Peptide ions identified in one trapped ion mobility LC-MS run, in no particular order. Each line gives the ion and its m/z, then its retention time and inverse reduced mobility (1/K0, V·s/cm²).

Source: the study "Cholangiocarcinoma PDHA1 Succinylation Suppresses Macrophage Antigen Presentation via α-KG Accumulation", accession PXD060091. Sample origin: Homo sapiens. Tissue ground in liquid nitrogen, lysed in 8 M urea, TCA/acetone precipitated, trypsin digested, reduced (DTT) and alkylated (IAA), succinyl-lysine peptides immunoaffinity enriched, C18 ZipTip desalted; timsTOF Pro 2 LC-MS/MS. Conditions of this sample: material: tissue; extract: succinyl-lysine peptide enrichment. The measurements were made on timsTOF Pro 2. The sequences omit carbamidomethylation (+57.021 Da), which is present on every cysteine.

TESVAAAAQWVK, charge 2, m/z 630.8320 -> 1/K0 0.920, RT 29.1 min
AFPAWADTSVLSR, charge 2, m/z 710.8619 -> 1/K0 1.003, RT 44.1 min
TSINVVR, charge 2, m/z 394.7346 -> 1/K0 0.756, RT 12.3 min
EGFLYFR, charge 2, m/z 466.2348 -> 1/K0 0.824, RT 39.4 min
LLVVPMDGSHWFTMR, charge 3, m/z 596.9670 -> 1/K0 0.825, RT 51.2 min
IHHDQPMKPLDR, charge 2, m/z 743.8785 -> 1/K0 1.005, RT 6.0 min
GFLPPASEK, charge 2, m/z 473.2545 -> 1/K0 0.808, RT 20.2 min
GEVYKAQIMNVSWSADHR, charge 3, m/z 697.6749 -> 1/K0 0.968, RT 28.3 min
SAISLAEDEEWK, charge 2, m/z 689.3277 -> 1/K0 0.953, RT 31.2 min
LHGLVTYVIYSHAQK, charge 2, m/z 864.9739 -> 1/K0 1.171, RT 28.6 min
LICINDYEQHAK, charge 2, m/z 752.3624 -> 1/K0 1.047, RT 21.5 min
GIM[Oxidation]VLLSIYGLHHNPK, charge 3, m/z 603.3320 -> 1/K0 0.891, RT 39.6 min
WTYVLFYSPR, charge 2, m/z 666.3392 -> 1/K0 1.004, RT 49.4 min
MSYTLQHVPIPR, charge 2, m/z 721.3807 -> 1/K0 1.014, RT 30.6 min
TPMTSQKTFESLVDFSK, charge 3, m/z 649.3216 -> 1/K0 0.926, RT 40.4 min
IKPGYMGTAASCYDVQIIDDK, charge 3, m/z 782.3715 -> 1/K0 0.944, RT 34.2 min
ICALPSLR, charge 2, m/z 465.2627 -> 1/K0 0.831, RT 28.8 min
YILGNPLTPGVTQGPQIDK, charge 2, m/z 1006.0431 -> 1/K0 1.156, RT 42.8 min
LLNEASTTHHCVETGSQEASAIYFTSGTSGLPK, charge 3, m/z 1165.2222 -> 1/K0 1.150, RT 32.9 min
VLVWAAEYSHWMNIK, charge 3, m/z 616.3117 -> 1/K0 0.875, RT 49.6 min
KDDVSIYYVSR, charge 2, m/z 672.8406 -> 1/K0 0.955, RT 21.0 min
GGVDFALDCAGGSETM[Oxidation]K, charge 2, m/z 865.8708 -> 1/K0 1.046, RT 28.3 min
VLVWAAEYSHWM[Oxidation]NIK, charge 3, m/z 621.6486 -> 1/K0 0.883, RT 43.1 min
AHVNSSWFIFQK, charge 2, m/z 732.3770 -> 1/K0 0.998, RT 38.0 min
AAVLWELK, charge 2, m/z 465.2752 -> 1/K0 0.816, RT 38.0 min
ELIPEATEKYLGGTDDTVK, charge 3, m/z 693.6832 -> 1/K0 0.872, RT 35.5 min
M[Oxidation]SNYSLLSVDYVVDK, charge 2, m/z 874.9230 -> 1/K0 1.102, RT 43.9 min
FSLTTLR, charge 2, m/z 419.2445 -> 1/K0 0.793, RT 31.4 min
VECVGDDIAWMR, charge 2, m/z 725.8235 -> 1/K0 0.984, RT 37.2 min
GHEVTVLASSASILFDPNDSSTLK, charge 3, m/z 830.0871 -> 1/K0 0.999, RT 48.7 min
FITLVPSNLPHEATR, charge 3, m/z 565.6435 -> 1/K0 0.889, RT 37.4 min
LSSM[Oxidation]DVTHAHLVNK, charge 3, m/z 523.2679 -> 1/K0 0.801, RT 12.7 min
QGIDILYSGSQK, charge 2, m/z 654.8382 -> 1/K0 0.943, RT 30.5 min
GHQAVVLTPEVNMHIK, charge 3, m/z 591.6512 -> 1/K0 0.902, RT 26.8 min
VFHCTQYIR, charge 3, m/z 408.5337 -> 1/K0 0.752, RT 13.3 min
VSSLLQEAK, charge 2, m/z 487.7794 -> 1/K0 0.826, RT 18.0 min
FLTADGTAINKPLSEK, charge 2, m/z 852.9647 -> 1/K0 1.161, RT 25.1 min
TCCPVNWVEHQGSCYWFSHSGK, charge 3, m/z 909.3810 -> 1/K0 1.070, RT 37.8 min
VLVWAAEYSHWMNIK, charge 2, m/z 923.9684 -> 1/K0 1.168, RT 49.6 min
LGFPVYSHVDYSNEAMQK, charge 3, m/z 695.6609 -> 1/K0 0.870, RT 34.0 min
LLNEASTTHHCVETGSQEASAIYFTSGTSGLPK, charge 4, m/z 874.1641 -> 1/K0 1.099, RT 32.9 min
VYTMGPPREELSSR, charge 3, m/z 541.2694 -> 1/K0 0.810, RT 19.3 min
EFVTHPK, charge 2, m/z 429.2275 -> 1/K0 0.770, RT 6.3 min
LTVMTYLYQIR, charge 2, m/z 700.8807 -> 1/K0 0.983, RT 50.2 min
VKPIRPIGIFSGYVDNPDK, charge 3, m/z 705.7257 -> 1/K0 0.888, RT 35.3 min
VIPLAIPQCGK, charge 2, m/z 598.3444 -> 1/K0 0.937, RT 34.0 min
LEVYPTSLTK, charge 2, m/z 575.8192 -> 1/K0 0.901, RT 28.8 min
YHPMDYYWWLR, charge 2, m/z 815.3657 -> 1/K0 1.039, RT 47.0 min
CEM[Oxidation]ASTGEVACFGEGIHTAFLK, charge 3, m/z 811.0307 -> 1/K0 1.036, RT 40.1 min
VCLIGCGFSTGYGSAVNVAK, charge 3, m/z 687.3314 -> 1/K0 0.966, RT 41.4 min
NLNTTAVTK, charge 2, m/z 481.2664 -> 1/K0 0.817, RT 8.9 min
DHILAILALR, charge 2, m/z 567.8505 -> 1/K0 0.904, RT 45.6 min
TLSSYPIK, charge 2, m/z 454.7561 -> 1/K0 0.790, RT 17.1 min
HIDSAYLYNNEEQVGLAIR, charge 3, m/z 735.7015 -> 1/K0 0.993, RT 36.4 min